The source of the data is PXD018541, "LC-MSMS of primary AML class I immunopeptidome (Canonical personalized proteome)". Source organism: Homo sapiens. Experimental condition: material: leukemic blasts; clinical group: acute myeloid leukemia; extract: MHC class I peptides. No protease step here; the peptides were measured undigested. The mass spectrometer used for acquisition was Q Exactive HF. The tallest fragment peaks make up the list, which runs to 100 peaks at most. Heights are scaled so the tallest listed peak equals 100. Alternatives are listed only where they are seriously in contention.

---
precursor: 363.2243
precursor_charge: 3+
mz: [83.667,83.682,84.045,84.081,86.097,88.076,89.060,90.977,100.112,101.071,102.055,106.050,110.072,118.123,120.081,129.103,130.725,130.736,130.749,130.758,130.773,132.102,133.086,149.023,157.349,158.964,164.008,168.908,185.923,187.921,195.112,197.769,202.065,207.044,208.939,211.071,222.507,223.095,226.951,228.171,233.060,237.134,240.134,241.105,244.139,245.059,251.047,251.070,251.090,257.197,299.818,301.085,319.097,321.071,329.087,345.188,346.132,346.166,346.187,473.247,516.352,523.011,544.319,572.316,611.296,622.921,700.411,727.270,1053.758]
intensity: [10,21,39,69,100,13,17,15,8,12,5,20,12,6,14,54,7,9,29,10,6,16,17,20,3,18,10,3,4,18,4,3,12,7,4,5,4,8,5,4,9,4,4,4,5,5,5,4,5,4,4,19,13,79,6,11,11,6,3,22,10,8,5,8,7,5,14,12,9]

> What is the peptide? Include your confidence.
RSTQVKKQL [99%]

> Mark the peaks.
84.045,Imm-Q-NH3
84.081,Imm-K-NH3
86.097,Imm-L/I
101.071,Imm-Q
132.102,y(1)+
244.139,b(2)+
345.188,b(3)+
473.247,b(4)+
516.352,y(4)+
544.319,a(5)+
572.316,b(5)+
700.411,b(6)+

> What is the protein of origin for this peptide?
Zinc finger protein 292 (ZNF292, O60281), residues 2001 to 2009.

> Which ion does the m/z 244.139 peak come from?
m/z 244.139 represents b(2)+, namely the first 2 residues (RS), charge 1+.

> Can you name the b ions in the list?
b2, b3, b4, b5 and b6.